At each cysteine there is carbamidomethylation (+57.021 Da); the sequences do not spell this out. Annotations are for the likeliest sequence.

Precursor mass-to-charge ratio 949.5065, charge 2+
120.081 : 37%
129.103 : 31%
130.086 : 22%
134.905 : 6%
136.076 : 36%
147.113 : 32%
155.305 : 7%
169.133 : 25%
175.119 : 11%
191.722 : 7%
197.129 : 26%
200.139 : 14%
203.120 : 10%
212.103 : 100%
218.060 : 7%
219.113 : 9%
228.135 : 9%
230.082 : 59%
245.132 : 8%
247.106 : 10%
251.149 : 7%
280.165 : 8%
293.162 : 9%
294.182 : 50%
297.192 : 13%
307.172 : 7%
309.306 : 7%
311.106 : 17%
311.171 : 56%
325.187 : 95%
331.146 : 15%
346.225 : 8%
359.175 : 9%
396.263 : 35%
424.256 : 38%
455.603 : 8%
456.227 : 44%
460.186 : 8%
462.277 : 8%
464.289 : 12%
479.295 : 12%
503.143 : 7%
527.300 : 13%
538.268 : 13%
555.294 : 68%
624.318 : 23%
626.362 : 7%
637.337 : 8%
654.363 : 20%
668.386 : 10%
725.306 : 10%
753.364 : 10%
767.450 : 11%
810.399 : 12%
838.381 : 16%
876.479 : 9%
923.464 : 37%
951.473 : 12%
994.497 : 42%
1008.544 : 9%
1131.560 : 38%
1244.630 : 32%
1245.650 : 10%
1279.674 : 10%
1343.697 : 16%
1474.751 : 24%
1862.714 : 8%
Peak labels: 147.11 [y1] | 294.18 [y2] | 464.29 [y4] | 624.32 [y5] | 753.36 [y6] | 923.46 [y8] | 994.50 [y9] | 1131.56 [y10] | 1244.63 [y11] | 1343.70 [y12] | 1474.75 [y13] | 197.13 [b2] | 311.17 [b3] | 424.26 [b4] | 555.29 [b5] | 654.36 [b6] | 767.45 [b7] | 129.10 [y1-H2O] | 130.09 [y1-NH3] | 293.16 [b3-H2O] | 538.27 [b5-NH3] | 637.34 [b6-NH3] | 169.13 [a2] | 396.26 [a4] | 527.30 [a5] | 200.14 [internal-NI-CO] | 212.10 [internal-PN] | 218.06 [internal-CG] | 228.14 [internal-NI] | 245.13 [internal-IM] | 251.15 [internal-IH] | 325.19 [internal-PNI] | 331.15 [internal-CGL] | 359.18 [internal-NIM] | 456.23 [internal-PNIM] | 460.19 [internal-GLEC] | 120.08 [imm F]
Best candidate: VPNIMVIHAGLECGLFK, probability 0.99
Modified residues: only the fixed ones
Formula: C86H140N22O22S2
Precursor mass error: +1.6 ppm
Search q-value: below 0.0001
From protein: Cytosol non-specific dipeptidase (pepD, B4EUU6)
Order not shown by the fragments: V1-P2, G10-L11, G14-L15

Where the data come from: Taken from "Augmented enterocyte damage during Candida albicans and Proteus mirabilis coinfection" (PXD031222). The study's record names Candida albicans and Proteus mirabilis HI4320. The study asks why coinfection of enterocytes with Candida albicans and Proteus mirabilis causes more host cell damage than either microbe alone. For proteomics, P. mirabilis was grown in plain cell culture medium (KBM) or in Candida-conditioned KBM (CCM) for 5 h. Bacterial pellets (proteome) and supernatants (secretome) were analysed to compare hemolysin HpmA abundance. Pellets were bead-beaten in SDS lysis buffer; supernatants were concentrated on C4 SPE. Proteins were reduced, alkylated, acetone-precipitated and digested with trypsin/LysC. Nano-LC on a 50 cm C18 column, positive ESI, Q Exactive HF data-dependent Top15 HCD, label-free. Proteolytic enzyme: trypsin. Instrument for these spectra: Q Exactive HF.